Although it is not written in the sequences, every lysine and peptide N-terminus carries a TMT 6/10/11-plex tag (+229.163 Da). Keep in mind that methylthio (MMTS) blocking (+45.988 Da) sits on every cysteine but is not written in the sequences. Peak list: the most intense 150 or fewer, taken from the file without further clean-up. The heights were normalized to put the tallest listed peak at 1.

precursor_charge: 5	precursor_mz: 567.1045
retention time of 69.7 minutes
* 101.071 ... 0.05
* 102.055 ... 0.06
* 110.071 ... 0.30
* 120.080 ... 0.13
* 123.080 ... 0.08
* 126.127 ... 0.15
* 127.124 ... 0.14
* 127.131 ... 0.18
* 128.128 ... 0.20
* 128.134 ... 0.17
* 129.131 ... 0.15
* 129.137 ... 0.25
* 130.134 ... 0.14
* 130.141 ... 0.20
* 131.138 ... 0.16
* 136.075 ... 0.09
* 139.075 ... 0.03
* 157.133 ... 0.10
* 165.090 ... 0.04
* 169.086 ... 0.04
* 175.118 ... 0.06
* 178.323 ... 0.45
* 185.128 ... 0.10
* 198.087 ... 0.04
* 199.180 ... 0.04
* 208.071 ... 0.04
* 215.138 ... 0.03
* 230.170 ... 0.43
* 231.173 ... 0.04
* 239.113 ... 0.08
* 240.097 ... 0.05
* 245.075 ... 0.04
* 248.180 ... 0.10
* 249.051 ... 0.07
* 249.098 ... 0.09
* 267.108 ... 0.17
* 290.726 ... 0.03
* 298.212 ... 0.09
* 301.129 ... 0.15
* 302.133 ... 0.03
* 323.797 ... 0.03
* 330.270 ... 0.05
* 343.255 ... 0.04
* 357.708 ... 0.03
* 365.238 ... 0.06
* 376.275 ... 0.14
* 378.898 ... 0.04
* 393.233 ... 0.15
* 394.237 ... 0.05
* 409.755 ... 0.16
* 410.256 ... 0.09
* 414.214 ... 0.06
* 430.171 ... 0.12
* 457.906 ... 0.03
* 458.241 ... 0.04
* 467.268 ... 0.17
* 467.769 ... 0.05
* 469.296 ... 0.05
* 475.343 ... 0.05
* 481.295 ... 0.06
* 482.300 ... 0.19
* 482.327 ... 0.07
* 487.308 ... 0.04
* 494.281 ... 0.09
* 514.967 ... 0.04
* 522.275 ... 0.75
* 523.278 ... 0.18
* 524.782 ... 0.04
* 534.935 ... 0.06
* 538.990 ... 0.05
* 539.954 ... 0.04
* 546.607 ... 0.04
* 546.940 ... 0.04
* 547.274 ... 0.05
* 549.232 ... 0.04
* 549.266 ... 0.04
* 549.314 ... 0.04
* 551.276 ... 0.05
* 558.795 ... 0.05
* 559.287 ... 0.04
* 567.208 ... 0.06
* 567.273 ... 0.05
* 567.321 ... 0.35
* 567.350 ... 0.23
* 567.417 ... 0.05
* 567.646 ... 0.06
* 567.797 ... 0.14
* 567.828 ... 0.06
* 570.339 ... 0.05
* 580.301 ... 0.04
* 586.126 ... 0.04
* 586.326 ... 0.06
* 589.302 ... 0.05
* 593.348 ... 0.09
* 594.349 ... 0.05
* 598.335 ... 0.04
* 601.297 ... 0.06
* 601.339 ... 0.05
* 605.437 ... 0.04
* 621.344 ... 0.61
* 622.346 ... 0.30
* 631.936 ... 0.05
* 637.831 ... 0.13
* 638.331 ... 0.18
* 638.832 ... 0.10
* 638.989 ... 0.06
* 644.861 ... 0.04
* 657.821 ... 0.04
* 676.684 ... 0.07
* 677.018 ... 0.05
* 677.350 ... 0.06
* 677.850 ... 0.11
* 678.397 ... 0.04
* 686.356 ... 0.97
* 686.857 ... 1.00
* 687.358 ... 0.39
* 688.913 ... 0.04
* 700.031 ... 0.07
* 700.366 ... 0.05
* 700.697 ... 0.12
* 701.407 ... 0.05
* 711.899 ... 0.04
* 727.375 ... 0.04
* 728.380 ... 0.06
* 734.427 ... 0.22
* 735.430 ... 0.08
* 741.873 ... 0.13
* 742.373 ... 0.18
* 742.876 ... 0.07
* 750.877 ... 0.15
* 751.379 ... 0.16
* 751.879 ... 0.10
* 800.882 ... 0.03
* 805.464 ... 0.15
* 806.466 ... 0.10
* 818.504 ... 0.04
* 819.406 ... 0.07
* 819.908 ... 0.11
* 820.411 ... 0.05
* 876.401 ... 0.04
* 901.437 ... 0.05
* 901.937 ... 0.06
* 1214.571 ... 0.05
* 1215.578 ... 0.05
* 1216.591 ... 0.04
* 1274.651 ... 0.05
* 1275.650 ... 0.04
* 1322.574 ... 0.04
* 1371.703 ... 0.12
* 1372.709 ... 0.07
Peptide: YEVLALLYHEPPEDDKASQR (very high, 99%)
PTMs: only the fixed ones | Elemental formula: C122[13C]8H201N29[15N]2O39 | Theoretical neutral mass: 2830.4907 Da | Precursor mass error: -1.6 ppm | Share of listed intensity explained: 71% | Backbone bonds with an ion: 14 of 19 | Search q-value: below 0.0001 | From protein: Calsequestrin-1 (Casq1, O09165) | Residues: 64-83
Peak identities:
175.118 y1+
818.504 y5+
409.755 y5++
467.268 y6++
524.782 y7++
589.302 y8++
1274.651 y9+
637.831 y9++
1371.703 y10+
686.356 y10++
457.906 y10+++
750.877 y11++
819.406 y12++
546.607 y12+++
700.031 y16+++
393.233 b1+
522.275 b2+
621.344 b3+
734.427 b4+
805.464 b5+
580.301 y8-H2O++
741.873 y11-H2O++
365.238 a1+
494.281 a2+
593.348 a3+
157.133 internal LA-CO
185.128 internal LA
239.113 internal HE-CO
245.075 internal ED
249.098 internal HE-H2O
267.108 internal HE
298.212 internal LAL
301.129 internal YH
414.214 internal LYH
430.171 internal YHE
101.071 Q immonium
102.055 E immonium
110.071 H immonium
136.075 Y immonium
230.170 intact tag
126.127 reporter
127.124 reporter
127.131 reporter
128.128 reporter
128.134 reporter
129.131 reporter
129.137 reporter
130.134 reporter
130.141 reporter
131.138 reporter
231.173 intact tag M+1
302.133 internal YH M+1
394.237 b1+ M+1
410.256 y5++ M+1
458.241 y10+++ M+1
467.769 y6++ M+1
523.278 b2+ M+1
546.940 y12+++ M+1
547.274 y12+++ M+2
594.349 a3+ M+1
622.346 b3+ M+1
638.331 y9++ M+1
638.832 y9++ M+2
686.857 y10++ M+1
687.358 y10++ M+2
700.366 y16+++ M+1
700.697 y16+++ M+2
735.430 b4+ M+1
742.373 y11-H2O++ M+1
742.876 y11-H2O++ M+2
751.379 y11++ M+1
751.879 y11++ M+2
806.466 b5+ M+1
819.908 y12++ M+1
820.411 y12++ M+2
1275.650 y9+ M+1
1372.709 y10+ M+1

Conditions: The material is from Mus musculus. Conditions of this sample: strain: C57BL/6J; material: quadriceps muscle; extract: TiO2 phosphopeptide enrichment (acetyl-lysine flow-through); sex: female; mixed groups: young, aged, aged + Corylin, pooled reference. Digestion: trypsin. Acquisition was done on Orbitrap Fusion Lumos.